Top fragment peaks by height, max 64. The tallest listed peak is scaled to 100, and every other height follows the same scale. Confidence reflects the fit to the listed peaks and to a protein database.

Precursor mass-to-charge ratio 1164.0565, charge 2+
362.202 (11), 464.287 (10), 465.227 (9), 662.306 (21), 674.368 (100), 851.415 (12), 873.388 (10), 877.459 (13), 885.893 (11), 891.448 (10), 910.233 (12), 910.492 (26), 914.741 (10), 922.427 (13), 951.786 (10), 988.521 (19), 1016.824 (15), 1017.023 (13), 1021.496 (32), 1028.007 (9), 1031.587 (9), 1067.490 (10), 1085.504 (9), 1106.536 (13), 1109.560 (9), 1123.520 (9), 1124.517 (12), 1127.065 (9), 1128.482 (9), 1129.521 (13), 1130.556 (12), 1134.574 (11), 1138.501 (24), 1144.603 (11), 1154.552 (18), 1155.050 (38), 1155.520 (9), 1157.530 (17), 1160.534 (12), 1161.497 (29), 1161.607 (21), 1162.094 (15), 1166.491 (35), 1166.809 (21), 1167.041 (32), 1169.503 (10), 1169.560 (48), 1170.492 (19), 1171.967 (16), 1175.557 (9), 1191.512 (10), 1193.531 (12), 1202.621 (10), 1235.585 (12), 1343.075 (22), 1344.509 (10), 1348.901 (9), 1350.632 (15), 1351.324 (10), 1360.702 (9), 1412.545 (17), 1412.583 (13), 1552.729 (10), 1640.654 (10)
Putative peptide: VSEGEFTDSQIIVM(ox)LGENGTGK 90%
Modified residues: oxidation on M14
Molecular formula: C98H159N25O38S
Precursor error: -0.6 ppm
Source protein: ABC transporter E family member 2 (ABCE2, Q8LPJ4)
Species: Arabidopsis thaliana
Neutral mass: 2326.098 Da
Fragment matches: 362.20 [y4], 662.31 [y7], 922.43 [y9], 1021.50 [y10], 1134.57 [y11], 1155.05 [precursor-18^2], 1193.53 [b11], 1552.73 [b14]

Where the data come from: Organism of origin: Arabidopsis thaliana. Sample details: extract: IgG bead affinity purification, in-gel tryptic digest. Protein digestion was performed with trypsin. Instrument for these spectra: maXis.